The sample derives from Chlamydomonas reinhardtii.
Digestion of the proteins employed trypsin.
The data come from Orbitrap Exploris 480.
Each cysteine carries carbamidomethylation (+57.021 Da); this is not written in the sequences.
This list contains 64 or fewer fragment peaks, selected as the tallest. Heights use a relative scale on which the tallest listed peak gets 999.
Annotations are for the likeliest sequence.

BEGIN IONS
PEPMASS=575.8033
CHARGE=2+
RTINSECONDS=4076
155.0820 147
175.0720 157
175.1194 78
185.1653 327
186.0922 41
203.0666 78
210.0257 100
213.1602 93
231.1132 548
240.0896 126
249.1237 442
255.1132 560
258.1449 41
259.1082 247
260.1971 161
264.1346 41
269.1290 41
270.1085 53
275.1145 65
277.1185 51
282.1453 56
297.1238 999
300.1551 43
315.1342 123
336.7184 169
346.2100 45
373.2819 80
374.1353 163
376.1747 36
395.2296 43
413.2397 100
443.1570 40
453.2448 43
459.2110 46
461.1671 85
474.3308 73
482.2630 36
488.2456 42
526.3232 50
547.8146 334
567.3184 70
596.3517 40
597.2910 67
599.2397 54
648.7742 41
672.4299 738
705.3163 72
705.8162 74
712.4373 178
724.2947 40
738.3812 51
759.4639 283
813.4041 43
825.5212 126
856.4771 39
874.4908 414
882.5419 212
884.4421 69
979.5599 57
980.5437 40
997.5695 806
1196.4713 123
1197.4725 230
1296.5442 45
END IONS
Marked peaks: 260.1971 = y2; 373.2819 = y3; 474.3308 = y4; 672.4299 = y6; 336.7184 = y6^2; 759.4639 = y7; 874.4908 = y8; 277.1185 = b2; 856.4771 = y8-18; 259.1082 = b2-18; 374.1353 = b3-18; 461.1671 = b4-18; 249.1237 = a2; 282.1453 = internal PTT-18; 300.1551 = internal PTT; 413.2397 = internal PTTL; 526.3232 = internal PTTLL
Top candidate: EFDSPTTLLK
Estimated confidence: 0.99
PTMs: none | Calculated mass: 1149.5918 Da | Mass error: +0.3 ppm | Share of listed intensity explained: 32% | Protein match: Putative ABC transporter (CrMRP2, Q50JT7) | Residues: 1374-1383 | Observed mass: 1149.592 Da | Stretches of unproven order: E1-F2, P5-T6, L9-K10